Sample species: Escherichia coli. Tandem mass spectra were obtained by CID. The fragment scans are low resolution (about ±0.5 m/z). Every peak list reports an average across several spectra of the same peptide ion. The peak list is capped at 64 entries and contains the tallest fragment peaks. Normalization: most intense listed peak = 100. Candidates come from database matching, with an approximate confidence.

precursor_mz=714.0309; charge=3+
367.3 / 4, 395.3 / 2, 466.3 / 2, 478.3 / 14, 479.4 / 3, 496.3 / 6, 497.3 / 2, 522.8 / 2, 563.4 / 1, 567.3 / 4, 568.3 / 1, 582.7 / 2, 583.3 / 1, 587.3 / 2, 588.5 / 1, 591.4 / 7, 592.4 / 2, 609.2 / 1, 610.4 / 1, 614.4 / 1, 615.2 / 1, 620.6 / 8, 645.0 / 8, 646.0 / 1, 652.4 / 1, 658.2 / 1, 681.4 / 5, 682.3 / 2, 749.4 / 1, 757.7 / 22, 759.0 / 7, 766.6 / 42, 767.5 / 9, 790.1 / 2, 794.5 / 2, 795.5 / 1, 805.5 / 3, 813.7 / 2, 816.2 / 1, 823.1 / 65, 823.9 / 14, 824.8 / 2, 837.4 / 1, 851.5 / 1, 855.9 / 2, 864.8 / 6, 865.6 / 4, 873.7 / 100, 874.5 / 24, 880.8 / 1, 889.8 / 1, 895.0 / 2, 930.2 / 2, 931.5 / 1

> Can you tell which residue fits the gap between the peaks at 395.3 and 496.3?
The residue mass of threonine (T) is 101.0, which matches the gap of 101.0.

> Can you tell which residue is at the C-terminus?
Residue: arginine (R).

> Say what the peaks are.
567.3 = y5+; 681.4 = y6+ +N; 794.5 = y7+ +I; 466.3 = y8++ +H; 645.0 = y11++ +DEL; 766.6 = y13++ +QD; 823.1 = y14++ +L; 873.7 = y15++ +T; 395.3 = b4+; 496.3 = b5+ +T; 478.3 = b5-H2O+; 591.4 = b6-H2O+; 367.3 = a4+; 757.7 = y13-H2O++ or y13-NH3++; 479.4 = b5-H2O+ isotope; 497.3 = b5+ isotope; 568.3 = y5+ isotope; 682.3 = y6+ isotope; 795.5 = y7+ isotope

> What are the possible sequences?
Q[-17.0265]GLITLQDDELHINPAHSR
Probability: 0.99

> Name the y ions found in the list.
y5, y6, y7, y8, y11, y13, y14 and y15.